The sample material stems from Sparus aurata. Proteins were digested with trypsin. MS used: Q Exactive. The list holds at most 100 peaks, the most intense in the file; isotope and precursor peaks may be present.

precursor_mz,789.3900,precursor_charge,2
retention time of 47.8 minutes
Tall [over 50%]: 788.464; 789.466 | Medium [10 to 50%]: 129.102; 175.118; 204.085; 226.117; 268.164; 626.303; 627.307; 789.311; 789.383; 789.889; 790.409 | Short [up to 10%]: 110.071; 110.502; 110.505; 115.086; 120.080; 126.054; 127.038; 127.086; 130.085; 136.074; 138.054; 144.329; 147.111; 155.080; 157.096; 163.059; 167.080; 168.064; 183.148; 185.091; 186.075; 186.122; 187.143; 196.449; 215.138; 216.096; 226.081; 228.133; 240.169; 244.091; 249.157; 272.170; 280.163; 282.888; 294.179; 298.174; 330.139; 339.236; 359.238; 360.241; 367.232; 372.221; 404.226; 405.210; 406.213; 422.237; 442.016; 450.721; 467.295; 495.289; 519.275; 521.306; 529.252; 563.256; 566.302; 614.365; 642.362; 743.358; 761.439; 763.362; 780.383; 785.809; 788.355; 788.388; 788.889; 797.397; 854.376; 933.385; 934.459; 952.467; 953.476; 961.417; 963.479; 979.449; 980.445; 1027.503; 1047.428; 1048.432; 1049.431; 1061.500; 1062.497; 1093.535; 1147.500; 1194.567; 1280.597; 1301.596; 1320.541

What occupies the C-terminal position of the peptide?
Arginine, i.e. R.

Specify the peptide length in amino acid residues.
14 amino acid residues.

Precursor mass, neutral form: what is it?
1576.765 Da [(m/z − 1.00728) × 2].

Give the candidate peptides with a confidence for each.
SPLSTESLHPPPC(+57.02)R
Estimated confidence: 0.99

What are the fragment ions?
110.07 (imm H) | 157.10 (a2) | 167.08 (b2-H2O) | 175.12 (y1) | 185.09 (b2) | 280.16 (b3-H2O) | 298.17 (b3) | 529.25 (y4) | 626.30 (y5) | 627.31 (y5+i) | 763.36 (y6) | 780.38 (p-H2O^2) | 789.38 (p^2) | 789.89 (p^2+i) | 797.40 (b8-H2O) | 934.46 (b9-H2O) | 952.47 (b9) | 953.48 (b9+i) | 963.48 (y8) | 1280.60 (y11)

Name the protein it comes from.
Calcium regulated heat stable protein 1 (carhsp1, A0A671XST8), residues 27 to 40.

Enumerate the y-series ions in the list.
y1, y4, y5, y6, y8 and y11.

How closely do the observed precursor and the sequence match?
With a calculated m/z of 789.3907, the error comes to -0.8 ppm.